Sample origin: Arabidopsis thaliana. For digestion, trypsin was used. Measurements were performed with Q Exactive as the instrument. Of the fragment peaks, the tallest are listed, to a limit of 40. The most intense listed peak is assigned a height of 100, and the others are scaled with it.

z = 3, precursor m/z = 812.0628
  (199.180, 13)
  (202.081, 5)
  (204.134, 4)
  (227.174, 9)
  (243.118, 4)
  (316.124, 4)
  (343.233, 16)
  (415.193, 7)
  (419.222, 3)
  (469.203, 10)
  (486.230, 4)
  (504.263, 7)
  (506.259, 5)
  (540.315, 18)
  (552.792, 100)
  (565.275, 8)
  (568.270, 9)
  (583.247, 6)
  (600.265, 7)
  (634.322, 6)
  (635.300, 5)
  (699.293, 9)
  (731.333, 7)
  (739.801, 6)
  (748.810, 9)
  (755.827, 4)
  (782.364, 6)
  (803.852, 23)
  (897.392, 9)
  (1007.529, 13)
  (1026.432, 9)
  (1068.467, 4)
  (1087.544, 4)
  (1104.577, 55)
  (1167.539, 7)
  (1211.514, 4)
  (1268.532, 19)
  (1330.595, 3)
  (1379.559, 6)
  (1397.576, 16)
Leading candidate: SNNVANPQDQVYPPQNQPPQAK (0.90)
Molecular formula: C104H160N32O36; Mass error: -0.3 ppm; Explained intensity: 61%; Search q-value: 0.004; Measured neutral mass: 2433.167 Da
Fragment assignments:
b2 202.081
b3 316.124
b4 415.193
b5-NH3 469.203
b5 486.230
y9^2 504.263
y5 540.315
y10^2 552.792
internal PPQNQ 565.275
internal PQDQV 568.270
b6-NH3 583.247
b6 600.265
y11^2 634.322
internal PQDQVY 731.333
y9 1007.529
b10 1068.467
y10-NH3 1087.544
y10 1104.577
b11 1167.539
b12 1330.595